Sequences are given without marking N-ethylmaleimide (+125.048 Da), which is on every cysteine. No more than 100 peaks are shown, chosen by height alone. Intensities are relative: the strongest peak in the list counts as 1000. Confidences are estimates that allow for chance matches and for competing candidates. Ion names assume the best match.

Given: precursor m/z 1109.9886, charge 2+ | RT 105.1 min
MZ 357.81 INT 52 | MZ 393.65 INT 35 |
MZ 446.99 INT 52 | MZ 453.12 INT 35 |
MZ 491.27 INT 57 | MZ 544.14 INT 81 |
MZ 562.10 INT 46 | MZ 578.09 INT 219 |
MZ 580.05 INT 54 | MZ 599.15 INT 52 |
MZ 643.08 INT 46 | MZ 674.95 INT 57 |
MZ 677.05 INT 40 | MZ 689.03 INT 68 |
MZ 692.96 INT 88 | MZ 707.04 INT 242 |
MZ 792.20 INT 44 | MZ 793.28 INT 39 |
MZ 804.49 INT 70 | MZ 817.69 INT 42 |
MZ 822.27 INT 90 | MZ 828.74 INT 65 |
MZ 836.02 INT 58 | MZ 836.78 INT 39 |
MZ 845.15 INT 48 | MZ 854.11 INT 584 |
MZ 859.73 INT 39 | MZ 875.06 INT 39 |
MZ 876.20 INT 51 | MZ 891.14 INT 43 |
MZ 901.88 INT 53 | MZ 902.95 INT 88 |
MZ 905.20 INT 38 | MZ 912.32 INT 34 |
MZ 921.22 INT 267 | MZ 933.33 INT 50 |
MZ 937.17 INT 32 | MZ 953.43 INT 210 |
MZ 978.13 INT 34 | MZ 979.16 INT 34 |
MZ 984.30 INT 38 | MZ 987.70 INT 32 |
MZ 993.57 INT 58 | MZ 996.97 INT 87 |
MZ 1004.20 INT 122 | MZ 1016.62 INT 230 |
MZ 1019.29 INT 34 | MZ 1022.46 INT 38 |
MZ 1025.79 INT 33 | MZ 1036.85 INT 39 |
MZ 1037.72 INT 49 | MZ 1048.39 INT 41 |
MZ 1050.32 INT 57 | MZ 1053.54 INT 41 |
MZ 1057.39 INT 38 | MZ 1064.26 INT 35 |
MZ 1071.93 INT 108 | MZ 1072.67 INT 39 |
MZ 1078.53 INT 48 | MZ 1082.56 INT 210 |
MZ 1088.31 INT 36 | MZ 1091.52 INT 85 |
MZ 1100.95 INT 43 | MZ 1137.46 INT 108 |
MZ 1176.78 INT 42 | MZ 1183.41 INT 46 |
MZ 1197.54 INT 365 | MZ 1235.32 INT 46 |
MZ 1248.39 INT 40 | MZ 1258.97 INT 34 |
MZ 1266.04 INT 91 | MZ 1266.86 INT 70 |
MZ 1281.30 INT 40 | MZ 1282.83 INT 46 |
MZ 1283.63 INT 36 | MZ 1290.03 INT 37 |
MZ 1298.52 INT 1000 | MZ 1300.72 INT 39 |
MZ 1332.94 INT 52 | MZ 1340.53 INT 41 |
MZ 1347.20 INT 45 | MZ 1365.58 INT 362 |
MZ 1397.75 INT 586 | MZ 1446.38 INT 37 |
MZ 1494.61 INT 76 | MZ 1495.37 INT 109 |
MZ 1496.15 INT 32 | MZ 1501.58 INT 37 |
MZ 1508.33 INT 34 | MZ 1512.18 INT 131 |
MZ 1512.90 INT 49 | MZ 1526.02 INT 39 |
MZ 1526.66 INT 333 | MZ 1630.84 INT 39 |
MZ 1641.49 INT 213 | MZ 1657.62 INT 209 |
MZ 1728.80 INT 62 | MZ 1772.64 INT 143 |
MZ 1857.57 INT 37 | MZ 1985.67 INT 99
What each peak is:
491.27,y4
578.09,y5 +S
707.04,y6 +E
854.11,y7 +F
953.43,y8 +V
1082.56,y9 +E
1197.54,y10 +D
599.15,y10++
1298.52,y11 +T
1397.75,y12 +V
1526.66,y13 +E
1657.62,y14 +M
1772.64,y15 +D
446.99,b4
562.10,b5 +D
692.96,b6 +M
822.27,b7 +E
921.22,b8 +V
1022.46,b9 +T
1137.46,b10 +D
1365.58,b12 +EV
1641.49,b14 +FE
1728.80,b15 +S
1857.57,b16 +E
1985.67,b17 +Q
544.14,b5-H2O
1004.20,b9-H2O
1248.39,b11-H2O
1494.61,b13-H2O
1100.95,p-H2O++
Assignment: FGIEDMEVTDEVFESEQSK
Conf.: 99%
Mods: none | Elemental formula: C95H143N21O38S | Calculated monoisotopic mass: 2217.9624 Da | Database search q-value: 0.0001 | Observed mass: 2217.963 Da | Order not shown by the fragments: F1-E4, S18-K19

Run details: Peptides were produced with trypsin as the protease. Spectra were recorded on Orbitrap Fusion Lumos using CID fragmentation. The fragment scans are low resolution (about ±0.5 m/z).